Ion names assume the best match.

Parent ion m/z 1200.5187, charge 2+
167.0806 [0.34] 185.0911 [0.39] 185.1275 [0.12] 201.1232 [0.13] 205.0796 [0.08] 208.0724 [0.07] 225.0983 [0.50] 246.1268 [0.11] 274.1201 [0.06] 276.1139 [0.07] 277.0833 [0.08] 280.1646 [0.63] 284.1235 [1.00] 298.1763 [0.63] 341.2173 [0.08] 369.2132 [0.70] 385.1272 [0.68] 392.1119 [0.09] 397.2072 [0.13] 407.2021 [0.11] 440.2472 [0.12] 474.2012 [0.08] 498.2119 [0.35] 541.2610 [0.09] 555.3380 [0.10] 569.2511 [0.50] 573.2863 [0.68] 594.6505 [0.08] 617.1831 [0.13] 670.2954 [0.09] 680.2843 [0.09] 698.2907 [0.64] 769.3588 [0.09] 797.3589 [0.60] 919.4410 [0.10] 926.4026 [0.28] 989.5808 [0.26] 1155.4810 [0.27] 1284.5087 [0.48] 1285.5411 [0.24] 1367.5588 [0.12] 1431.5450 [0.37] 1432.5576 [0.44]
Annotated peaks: [(205.0796, "y2"), (276.1139, "y3"), (573.2863, "y6"), (225.0983, "b2"), (385.1272, "b3"), (498.2119, "b4"), (569.2511, "b5"), (698.2907, "b6"), (797.3589, "b7"), (926.4026, "b8"), (1155.4810, "b10"), (1284.5087, "b11"), (1431.5450, "b12"), (680.2843, "b6-H2O"), (670.2954, "a6"), (769.3588, "a7"), (167.0806, "internal PS-H2O"), (185.0911, "internal PS"), (185.1275, "internal IA"), (201.1232, "internal SL"), (246.1268, "internal C[Carbamidomethyl]I-CO"), (274.1201, "internal C[Carbamidomethyl]I"), (277.0833, "internal EM[Oxidation]"), (280.1646, "internal LPS-H2O"), (284.1235, "internal PAD"), (298.1763, "internal LPS"), (369.2132, "internal PSLA"), (392.1119, "internal DEM[Oxidation]"), (397.2072, "internal PADL"), (440.2472, "internal PSLAA"), (474.2012, "internal C[Carbamidomethyl]IAE"), (1432.5576, "b12 13C")]
Best hit: SHC[Carbamidomethyl]IAEVENDEM[Oxidation]PADLPSLAAD
Certainty: 0.99
PTMs: carbamidomethylation on C3 and oxidation on M12; Calculated monoisotopic mass: 2399.0257 Da; Error: -1.2 ppm; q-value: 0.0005; From protein: Albumin (ALB, P02768); Protein positions: 311-332; Precursor neutral mass: 2399.023 Da; Cleavage: one end was not made by the enzyme; Stretches of unproven order: S1-H2, N9-D10, P13-L16, P17-L19, A21-D22

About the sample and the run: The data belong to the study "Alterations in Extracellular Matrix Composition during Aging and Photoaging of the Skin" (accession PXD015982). The sample derives from Homo sapiens. Sample conditions: material: skin, hip; extract: cellular fraction (NaCl/CHAPS). Digestion of the proteins employed trypsin. MS used: LTQ Orbitrap Velos.